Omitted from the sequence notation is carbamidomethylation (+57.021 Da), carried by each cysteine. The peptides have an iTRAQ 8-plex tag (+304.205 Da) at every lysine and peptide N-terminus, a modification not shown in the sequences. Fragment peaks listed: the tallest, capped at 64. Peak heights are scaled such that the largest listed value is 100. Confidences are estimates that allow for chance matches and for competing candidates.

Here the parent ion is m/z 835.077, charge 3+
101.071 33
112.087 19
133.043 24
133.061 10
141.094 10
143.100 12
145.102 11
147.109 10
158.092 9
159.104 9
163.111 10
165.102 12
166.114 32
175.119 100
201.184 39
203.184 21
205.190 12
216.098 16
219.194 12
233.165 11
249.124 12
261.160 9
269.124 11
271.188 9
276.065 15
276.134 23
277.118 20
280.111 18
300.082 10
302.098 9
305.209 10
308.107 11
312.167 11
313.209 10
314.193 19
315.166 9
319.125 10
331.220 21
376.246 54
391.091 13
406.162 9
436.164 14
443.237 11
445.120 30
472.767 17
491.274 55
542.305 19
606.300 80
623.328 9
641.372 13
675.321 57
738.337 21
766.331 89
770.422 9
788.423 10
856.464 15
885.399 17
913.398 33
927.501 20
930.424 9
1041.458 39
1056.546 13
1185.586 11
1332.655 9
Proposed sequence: ADDCFQLFEEASQVVERR
Conf.: secure, 99%
Lower-ranked matches: none in contention
Modified residues: only the fixed ones
Monoisotopic mass: 2502.2116 Da
Share of listed intensity explained: 73%
Observed mass: 2502.209 Da
Fragment assignments: 175.119 = y1; 766.331 = b4; 606.300 = b3; 491.274 = b2; 376.246 = b1; 1041.458 = b6; 101.071 = Imm-Q; 913.398 = b5; 166.114 = y2^2; 133.043 = Imm-C(cam); 276.134 = internal FQ; 738.337 = a4; 331.220 = y2; 927.501 = y8-NH3; 277.118 = internal FE; 112.087 = Imm-R-NH3; 542.305 = y4-NH3; 314.193 = y2-NH3; 280.111 = internal CF-CO; 472.767 = y8^2; 885.399 = a5; 216.098 = internal SQ; 856.464 = y7-NH3; 276.065 = internal DC; 436.164 = internal CFQ; 641.372 = y5-NH3; 391.091 = internal DDC; 1056.546 = y9-NH3; 249.124 = internal FE-CO; 443.237 = y3-NH3; 233.165 = internal LF-CO; 1185.586 = y10-NH3; 308.107 = internal CF; 305.209 = intact tag; 313.209 = y2-H2O; 158.092 = y1-NH3; 315.166 = internal SQV; 1332.655 = y11-NH3; 261.160 = internal LF; 406.162 = internal FEE

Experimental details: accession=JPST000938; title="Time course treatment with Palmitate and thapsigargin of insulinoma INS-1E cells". Sample source (organism): Rattus rattus. Recorded for this sample: material: INS-1E insulinoma cells; strain: INS-1E. Digestion of the proteins employed trypsin. Instrument: LTQ Orbitrap Velos, HCD.